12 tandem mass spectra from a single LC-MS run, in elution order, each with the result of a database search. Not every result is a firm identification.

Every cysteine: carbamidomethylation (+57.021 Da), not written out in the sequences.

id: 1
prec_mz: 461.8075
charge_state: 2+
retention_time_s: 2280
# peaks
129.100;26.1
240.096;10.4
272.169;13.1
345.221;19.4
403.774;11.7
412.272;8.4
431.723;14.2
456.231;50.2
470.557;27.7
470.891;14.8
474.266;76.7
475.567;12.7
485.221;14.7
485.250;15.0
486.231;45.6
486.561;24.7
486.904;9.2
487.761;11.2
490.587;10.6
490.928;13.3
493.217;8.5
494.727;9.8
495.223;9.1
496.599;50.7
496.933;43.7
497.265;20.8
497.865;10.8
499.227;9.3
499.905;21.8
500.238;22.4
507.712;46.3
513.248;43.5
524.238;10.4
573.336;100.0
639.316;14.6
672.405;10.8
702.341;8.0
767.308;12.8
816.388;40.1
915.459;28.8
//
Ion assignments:
412.272,y7++
Putative peptide: VPILQKPK (confidence 0.60) / something else (confidence 0.40)

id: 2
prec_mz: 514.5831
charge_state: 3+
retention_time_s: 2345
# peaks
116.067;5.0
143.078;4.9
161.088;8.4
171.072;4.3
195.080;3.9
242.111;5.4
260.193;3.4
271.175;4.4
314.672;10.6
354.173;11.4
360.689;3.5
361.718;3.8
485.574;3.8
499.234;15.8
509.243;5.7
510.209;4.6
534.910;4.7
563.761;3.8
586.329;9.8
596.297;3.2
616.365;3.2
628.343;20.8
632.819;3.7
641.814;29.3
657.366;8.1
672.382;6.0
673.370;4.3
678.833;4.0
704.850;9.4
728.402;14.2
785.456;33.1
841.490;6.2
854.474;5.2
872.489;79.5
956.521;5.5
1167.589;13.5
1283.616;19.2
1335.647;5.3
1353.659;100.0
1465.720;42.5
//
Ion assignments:
260.193,y2 +LK
672.382,y6
1167.589,y11
641.814,y12++ +D
1353.659,y13 +A
485.574,y14+++ +T
632.819,y12-H2O++
1335.647,y13-H2O
242.111,b3-H2O
Putative peptide: STADGETAHAFGHLK (confidence 0.90)
Molecular formula: C66H100N20O23
Monoisotopic mass: 1540.7270 Da
Precursor mass error: +0.3 ppm
Taxon: Cuniculiplasma divulgatum

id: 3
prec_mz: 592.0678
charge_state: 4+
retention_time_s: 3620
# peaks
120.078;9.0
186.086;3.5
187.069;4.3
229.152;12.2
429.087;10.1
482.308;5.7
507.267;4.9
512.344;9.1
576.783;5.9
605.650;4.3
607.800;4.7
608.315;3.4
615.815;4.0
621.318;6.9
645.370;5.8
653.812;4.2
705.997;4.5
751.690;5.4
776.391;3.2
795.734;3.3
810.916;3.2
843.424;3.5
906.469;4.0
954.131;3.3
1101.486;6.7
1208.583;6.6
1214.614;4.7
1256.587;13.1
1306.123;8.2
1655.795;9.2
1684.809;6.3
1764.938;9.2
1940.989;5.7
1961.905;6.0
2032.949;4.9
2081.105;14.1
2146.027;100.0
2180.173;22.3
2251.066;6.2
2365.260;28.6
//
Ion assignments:
1214.614,y10
607.800,y10++
2081.105,y18
2180.173,y19 +V
186.086,b2 +GQ
2365.260,parent
120.078,imm F
Putative peptide: GQVFLGHVTLVPEIGREEEQK (confidence 0.60) / something else (confidence 0.40)

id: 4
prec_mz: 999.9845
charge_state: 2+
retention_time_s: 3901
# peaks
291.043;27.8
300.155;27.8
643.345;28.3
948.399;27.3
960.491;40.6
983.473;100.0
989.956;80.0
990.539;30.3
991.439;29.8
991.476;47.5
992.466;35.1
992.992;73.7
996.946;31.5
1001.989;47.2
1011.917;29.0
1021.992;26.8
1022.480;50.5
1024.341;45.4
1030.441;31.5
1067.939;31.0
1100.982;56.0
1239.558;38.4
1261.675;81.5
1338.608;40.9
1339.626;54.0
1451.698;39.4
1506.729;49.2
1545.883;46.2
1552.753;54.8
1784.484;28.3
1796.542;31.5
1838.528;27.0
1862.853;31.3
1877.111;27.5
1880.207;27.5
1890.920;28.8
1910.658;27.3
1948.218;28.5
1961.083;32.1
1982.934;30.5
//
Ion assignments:
1239.558,y11
1338.608,y12 +V
1451.698,y13 +I
1552.753,y14 +T
300.155,b3 +DAI
643.345,b6-H2O
991.476,parent-NH3++
Putative peptide: DAIFTIVDSTNDPSNYVK (confidence 0.90)
Molecular formula: C88H135N21O32
Monoisotopic mass: 1997.9582 Da
Precursor mass error: -1.9 ppm

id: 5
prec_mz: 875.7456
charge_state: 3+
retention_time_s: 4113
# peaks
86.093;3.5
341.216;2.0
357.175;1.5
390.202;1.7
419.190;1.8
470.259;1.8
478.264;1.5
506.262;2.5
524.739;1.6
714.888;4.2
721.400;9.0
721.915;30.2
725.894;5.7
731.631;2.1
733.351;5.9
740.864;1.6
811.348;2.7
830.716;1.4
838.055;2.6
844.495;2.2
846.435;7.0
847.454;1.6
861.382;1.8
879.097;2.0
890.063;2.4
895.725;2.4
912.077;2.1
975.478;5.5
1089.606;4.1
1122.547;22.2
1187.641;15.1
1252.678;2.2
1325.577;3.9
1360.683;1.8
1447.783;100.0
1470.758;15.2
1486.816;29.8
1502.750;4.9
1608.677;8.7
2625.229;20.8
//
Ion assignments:
1608.677,y14
861.382,y15++ +L
357.175,b4
470.259,b5 +I
2625.229,parent
Putative peptide: ADVAITFSVLPEESDSDLNQMSEK (confidence 0.60) / something else (confidence 0.40)

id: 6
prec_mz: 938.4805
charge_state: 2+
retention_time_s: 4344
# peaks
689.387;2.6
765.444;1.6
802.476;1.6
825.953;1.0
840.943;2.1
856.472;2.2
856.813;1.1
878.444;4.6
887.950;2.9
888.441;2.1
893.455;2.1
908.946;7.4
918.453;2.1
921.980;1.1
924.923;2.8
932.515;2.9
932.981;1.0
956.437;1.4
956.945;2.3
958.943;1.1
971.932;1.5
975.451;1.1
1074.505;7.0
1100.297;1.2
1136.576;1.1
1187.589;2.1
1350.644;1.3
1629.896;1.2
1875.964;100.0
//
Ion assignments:
1074.505,y9
1187.589,y10 +I
1350.644,y11 +Y
689.387,b6
802.476,b7 +I
1875.964,parent
Putative peptide: LGIELYIPEITENDEK (confidence 0.60) / something else (confidence 0.40)

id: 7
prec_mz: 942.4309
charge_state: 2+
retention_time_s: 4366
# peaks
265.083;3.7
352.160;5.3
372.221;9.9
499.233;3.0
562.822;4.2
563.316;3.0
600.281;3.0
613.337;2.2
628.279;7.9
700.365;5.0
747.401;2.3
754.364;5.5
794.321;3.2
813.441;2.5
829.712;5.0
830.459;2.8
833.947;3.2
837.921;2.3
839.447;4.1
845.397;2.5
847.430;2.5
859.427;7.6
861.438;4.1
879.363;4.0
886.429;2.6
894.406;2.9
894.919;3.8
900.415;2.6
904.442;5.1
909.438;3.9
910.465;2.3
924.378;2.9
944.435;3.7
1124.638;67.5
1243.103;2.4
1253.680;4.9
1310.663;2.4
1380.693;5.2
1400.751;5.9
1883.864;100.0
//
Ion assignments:
944.435,y8
1883.864,parent
Putative peptide: EPEDIEQVFDDISYGK (confidence 0.60) / something else (confidence 0.40)

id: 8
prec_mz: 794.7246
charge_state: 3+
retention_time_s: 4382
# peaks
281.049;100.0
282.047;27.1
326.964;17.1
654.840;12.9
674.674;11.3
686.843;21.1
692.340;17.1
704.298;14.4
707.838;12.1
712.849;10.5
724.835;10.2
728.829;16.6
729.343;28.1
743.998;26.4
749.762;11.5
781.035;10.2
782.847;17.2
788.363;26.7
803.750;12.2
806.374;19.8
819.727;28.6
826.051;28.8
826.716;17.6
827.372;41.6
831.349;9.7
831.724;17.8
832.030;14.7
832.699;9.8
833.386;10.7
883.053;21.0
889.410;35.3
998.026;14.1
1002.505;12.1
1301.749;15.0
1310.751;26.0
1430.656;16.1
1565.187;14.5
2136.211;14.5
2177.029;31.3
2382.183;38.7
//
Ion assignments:
788.363,y7
889.410,y8 +T
1002.505,y9 +I
Putative peptide: VQSNYVSLFNDIITPGECPTK (confidence 0.60) / something else (confidence 0.40)

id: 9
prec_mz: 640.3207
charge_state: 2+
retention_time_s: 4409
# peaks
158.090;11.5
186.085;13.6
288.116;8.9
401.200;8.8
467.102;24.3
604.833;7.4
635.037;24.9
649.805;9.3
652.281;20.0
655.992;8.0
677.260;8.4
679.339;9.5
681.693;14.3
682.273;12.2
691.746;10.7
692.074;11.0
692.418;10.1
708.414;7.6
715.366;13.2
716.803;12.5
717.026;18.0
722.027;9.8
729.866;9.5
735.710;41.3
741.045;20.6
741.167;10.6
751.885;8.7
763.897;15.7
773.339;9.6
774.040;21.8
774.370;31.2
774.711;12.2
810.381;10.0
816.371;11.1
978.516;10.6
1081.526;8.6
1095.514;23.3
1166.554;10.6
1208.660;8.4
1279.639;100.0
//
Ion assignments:
679.339,y5
810.381,y6 +M
1095.514,y9 +GDL
1166.554,y10 +A
158.090,y1-NH3
1279.639,parent
Putative peptide: LAGDLMDELFR (confidence 0.90)
Molecular formula: C56H90N14O18S
Monoisotopic mass: 1278.6278 Da
Precursor mass error: -0.8 ppm

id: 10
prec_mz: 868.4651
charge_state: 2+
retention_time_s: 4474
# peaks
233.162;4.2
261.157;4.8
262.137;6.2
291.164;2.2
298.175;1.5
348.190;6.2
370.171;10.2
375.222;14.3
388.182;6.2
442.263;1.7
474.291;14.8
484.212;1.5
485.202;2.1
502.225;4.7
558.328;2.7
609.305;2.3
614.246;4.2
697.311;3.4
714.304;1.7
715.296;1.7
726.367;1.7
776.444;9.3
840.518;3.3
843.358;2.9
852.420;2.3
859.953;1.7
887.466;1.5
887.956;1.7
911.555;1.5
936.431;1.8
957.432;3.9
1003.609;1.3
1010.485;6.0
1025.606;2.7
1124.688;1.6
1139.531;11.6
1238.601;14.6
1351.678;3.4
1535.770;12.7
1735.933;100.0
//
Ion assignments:
840.518,y8
911.555,y9 +A
1025.606,y10 +N
348.190,b3 +YAL
859.953,parent-NH3++
1735.933,parent
Putative peptide: YALTDFNAPVVGDLLK (confidence 0.90)
Molecular formula: C81H126N18O24
Monoisotopic mass: 1734.9192 Da
Precursor mass error: -2.1 ppm
Taxon: Cuniculiplasma divulgatum

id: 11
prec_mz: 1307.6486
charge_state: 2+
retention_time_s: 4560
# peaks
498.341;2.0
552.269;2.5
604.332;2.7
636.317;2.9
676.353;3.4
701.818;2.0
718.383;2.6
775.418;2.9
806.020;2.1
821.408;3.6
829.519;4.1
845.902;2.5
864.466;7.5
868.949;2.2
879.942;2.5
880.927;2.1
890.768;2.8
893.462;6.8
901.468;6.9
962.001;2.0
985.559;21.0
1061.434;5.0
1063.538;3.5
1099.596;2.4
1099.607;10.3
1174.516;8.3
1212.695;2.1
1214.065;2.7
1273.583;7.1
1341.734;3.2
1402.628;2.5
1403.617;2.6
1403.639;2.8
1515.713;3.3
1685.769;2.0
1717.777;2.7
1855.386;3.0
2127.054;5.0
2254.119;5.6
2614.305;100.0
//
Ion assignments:
676.353,y6
775.418,y7 +V
985.559,y9 +PL
1099.596,y10 +N
1212.695,y11 +I
1341.734,y12 +E
1061.434,b8
1174.516,b9 +L
1273.583,b10 +V
1402.628,b11 +E
1515.713,b12 +I
2614.305,parent
1403.639,b11 isotope
Putative peptide: IWVEEDCELVEINPLVITEEGK (confidence 0.90)
Molecular formula: C116H184N26O40S
Monoisotopic mass: 2613.2884 Da
Precursor mass error: -2.2 ppm
Taxon: Cuniculiplasma divulgatum

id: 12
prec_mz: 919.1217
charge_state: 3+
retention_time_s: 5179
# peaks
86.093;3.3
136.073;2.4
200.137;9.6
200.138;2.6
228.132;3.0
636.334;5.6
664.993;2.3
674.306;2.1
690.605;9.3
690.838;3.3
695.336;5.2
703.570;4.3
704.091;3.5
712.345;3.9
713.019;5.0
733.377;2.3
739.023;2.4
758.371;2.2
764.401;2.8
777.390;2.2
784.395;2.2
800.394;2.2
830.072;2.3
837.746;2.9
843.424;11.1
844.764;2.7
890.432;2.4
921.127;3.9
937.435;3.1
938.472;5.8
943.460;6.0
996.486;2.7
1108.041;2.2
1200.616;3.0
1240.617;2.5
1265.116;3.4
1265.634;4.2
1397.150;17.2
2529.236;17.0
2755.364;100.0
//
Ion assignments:
636.334,y6
764.401,y7 +Q
1240.617,y11
1108.041,y19++
800.394,y21+++ +AI
228.132,b2 +NI
758.371,b13++
996.486,b17++
937.435,b16-NH3++
200.138,a2
2755.364,parent
Putative peptide: NIEAITDHELEHIFDLTQGFVEGK (confidence 0.60) / something else (confidence 0.40)

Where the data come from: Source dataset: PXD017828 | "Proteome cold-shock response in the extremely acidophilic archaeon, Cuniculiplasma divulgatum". The sample analysed here came from Cuniculiplasma divulgatum. Sample conditions: strain: S5 (JCM 30642T); material: cells; medium: modified DSMZ medium 88. For digestion, trypsin was used.